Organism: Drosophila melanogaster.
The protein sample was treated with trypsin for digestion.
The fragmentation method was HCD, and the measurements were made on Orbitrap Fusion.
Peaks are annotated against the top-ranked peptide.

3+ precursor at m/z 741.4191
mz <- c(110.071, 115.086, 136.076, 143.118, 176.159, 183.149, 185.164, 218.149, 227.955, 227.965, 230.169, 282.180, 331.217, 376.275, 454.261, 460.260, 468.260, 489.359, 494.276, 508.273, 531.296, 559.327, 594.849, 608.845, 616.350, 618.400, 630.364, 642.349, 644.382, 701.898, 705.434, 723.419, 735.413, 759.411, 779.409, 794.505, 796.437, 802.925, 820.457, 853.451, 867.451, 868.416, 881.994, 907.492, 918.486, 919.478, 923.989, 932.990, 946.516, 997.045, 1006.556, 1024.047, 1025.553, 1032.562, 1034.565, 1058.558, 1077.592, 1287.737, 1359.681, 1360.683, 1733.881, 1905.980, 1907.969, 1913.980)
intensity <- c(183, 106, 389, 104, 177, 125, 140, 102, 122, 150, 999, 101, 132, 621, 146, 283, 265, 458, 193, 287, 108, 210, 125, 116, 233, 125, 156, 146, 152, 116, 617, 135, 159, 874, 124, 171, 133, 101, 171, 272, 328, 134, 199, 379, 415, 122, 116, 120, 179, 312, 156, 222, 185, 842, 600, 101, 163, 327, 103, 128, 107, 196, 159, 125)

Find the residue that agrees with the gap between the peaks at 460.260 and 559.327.
The gap amounts to 99.067; the matching residue is valine (V) at residue mass 99.068.

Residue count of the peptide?
Length: 16 residues.

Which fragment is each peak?
y1 at 376.275 | y2 at 489.359 | y3 at 618.400 | y4 at 705.434 | y5 at 820.457 | y6 at 907.492 | y7 at 1006.556 | y8 at 1077.592 | y10 at 1287.737 | y14++ at 881.994 | y15++ at 946.516 | b1 at 331.217 | b2 at 460.260 | b3 at 559.327 | b4 at 616.350 | b5 at 779.409 | b6++ at 468.260 | b7 at 1032.562 | b9++ at 608.845 | b11++ at 701.898 | b12++ at 759.411 | b13++ at 802.925 | b14 at 1733.881 | b14++ at 867.451 | b15++ at 923.989 | b6-NH3 at 918.486 | b7-NH3++ at 508.273 | parent-H2O+++ at 735.413 | int. PLA at 282.180 | imm. Y at 136.076 | tag ion at 230.169

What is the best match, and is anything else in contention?
[TMT6plex]-TEVGYRPLAVSDSELK[TMT6plex]
Confidence: almost certain, 99%
Other contenders: none close

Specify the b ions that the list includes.
b1, b2, b3, b4, b5, b6, b7, b9, b11, b12, b13, b14 and b15.

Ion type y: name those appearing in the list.
y1, y2, y3, y4, y5, y6, y7, y8, y10, y14 and y15.